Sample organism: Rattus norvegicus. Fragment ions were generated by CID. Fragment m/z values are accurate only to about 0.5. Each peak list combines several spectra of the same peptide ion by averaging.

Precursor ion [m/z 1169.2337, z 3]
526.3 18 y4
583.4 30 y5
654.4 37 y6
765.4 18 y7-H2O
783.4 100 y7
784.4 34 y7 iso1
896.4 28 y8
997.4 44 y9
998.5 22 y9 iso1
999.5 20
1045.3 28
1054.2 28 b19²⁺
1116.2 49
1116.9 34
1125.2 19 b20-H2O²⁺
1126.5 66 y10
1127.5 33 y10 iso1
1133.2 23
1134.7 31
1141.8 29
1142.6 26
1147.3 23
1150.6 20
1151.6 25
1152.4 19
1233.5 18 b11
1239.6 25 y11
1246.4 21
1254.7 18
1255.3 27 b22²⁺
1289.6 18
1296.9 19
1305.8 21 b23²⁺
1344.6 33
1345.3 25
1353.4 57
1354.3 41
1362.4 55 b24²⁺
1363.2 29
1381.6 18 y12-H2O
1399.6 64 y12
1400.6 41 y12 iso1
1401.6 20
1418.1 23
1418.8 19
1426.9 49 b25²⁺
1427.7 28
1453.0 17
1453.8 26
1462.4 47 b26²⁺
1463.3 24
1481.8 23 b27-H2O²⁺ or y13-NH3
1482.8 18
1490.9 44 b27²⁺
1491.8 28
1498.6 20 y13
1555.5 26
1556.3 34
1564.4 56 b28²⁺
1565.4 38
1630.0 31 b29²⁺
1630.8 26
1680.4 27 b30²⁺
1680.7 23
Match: AKLDNNTELSFFANALEEVC(cam)IETIEAGFMTK
How sure: 0.99
PTMs: carbamidomethylation on C20
Molecular formula: C154H241N37O52S2
Matched intensity: 53%
Cleavages seen: 14 of 30
From protein: Isocitrate dehydrogenase [NADP] cytoplasmic (Idh1, P41562)
Protein positions: 344-374
Protein's organism: Rattus norvegicus
Order not fixed by the main ion series: A1-F11, F12-E18